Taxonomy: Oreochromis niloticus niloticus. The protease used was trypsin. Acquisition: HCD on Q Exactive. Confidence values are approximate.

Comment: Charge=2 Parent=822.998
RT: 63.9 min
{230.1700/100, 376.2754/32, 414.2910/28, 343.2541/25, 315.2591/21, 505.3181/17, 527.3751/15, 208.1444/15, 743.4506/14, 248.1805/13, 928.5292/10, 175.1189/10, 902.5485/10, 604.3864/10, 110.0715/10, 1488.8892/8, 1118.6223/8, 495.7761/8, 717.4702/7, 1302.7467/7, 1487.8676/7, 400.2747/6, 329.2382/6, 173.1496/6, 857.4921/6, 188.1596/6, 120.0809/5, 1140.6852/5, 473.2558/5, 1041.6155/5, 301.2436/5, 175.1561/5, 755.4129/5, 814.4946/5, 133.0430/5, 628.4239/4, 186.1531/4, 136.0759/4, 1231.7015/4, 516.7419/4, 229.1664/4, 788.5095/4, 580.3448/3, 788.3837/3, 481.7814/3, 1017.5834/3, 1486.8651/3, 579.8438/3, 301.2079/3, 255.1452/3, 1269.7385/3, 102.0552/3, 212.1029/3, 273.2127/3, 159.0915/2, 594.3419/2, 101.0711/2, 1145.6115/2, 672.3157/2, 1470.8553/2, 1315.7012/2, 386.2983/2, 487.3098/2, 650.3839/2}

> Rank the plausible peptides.
(+229.16)-IALTDNALVEK(+229.16)
Posterior probability: 99%

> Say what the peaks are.
intact tag = 230.1700; y_1 = 376.2754; b_2 = 414.2910; b_1 = 343.2541; a_1 = 315.2591; y_2 = 505.3181; b_3 = 527.3751; b_5 = 743.4506; b_7 = 928.5292; y_6 = 902.5485; y_3 = 604.3864; y_8 = 1118.6223; y_4 = 717.4702; y_10 = 1302.7467; b_6 = 857.4921; b_9 = 1140.6852; b_8 = 1041.6155; precursor-NH3++ = 814.4946; b_4 = 628.4239; y_9 = 1231.7015; y_5 = 788.5095; y_7 = 1017.5834; imm E = 102.0552; a_2 = 386.2983; y_2-H2O = 487.3098

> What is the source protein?
Large ribosomal subunit protein uL30 (RPL7, A0A669C8W7), residues 164 to 174.

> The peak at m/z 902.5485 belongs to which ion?
m/z 902.5485 is y_6: the last 6 residues (NALVEK), charge 1+.

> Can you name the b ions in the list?
b1, b2, b3, b4, b5, b6, b7, b8 and b9.